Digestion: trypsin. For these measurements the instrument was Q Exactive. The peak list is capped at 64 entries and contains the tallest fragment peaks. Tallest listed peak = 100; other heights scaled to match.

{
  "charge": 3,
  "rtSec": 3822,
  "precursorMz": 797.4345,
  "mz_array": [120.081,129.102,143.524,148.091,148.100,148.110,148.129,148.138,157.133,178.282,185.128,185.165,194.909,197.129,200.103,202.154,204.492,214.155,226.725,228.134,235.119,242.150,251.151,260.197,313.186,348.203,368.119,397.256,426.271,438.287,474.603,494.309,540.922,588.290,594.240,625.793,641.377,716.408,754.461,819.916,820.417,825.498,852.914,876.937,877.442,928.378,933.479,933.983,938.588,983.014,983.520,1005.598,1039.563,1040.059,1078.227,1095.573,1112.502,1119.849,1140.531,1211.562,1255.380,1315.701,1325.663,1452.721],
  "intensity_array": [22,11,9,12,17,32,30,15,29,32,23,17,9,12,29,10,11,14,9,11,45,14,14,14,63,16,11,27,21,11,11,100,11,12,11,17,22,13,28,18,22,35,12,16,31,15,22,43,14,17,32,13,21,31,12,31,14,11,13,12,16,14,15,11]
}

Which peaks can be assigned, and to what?
120.08 → F immonium
129.10 → y1-H2O
157.13 → a2
185.13 → b2
260.20 → y2
313.19 → b3
348.20 → PHL internal
368.12 → HDD internal
397.26 → y3
426.27 → b4
494.31 → y4
641.38 → y5
754.46 → y6
819.92 → y14++
820.42 → y14++ isotope
825.50 → y7
876.94 → y15++
877.44 → y15++ isotope
933.48 → y16++
933.98 → y16++ isotope
938.59 → y8
983.01 → y17++
983.52 → y17++ isotope
1039.56 → y18++
1040.06 → y18++ isotope
1315.70 → y11
1452.72 → b13

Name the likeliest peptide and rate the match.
{"LAQLVINGEHDDFLALFPHLK": 0.99}

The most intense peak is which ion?
m/z 494.309: y4, the last 4 residues (PHLK), charge 1+.

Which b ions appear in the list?
b2, b3, b4 and b13.

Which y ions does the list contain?
y2, y3, y4, y5, y6, y7, y8, y11, y14, y15, y16, y17 and y18.

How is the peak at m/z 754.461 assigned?
The peak at m/z 754.461 is the ion y6, which here means the last 6 residues (LFPHLK), charge 1+.